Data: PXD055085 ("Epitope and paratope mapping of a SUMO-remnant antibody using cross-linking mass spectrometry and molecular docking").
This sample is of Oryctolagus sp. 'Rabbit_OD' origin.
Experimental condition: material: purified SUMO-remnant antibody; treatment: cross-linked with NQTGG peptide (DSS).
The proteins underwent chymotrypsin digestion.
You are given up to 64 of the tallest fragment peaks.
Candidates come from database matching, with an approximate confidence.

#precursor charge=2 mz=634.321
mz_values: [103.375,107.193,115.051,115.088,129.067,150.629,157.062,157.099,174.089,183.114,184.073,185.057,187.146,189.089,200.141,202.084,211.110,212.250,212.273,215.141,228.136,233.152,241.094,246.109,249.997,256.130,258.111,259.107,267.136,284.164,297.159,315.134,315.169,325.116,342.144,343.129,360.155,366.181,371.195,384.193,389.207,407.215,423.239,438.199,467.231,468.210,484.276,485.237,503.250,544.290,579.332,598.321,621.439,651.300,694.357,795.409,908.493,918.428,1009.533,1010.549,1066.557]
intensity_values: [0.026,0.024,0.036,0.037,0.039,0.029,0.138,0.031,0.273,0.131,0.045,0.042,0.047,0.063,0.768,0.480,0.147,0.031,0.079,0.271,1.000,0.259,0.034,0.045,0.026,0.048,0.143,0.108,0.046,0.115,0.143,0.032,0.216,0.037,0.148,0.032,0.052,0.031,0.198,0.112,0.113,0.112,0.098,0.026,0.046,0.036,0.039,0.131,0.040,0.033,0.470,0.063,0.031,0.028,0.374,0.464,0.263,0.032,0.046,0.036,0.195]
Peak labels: y2 267.136, y3 423.239, y5 579.332, y6 694.357, y7 795.409, y8 908.493, y9 1009.533, y10 1066.557, b2 202.084, b3 259.107, b4 360.155, y7-H2O++ 389.207, b2-H2O 184.073, b2-NH3 185.057, b3-H2O 241.094, b4-H2O 342.144, b4-NH3 343.129, a2 174.089, internal-SGT 246.109
Likeliest peptide: NSGTLTN(deam)GVRTF, probability 99%
PTMs: deamidation on N7; Molecular formula: C53H86N16O20; Monoisotopic mass: 1266.6204 Da; Explained intensity: 40%; Bond coverage: 8 of 11; Neutral mass: 1266.627 Da; Stretches of unproven order: N1-S2, G8-V9, T11-F12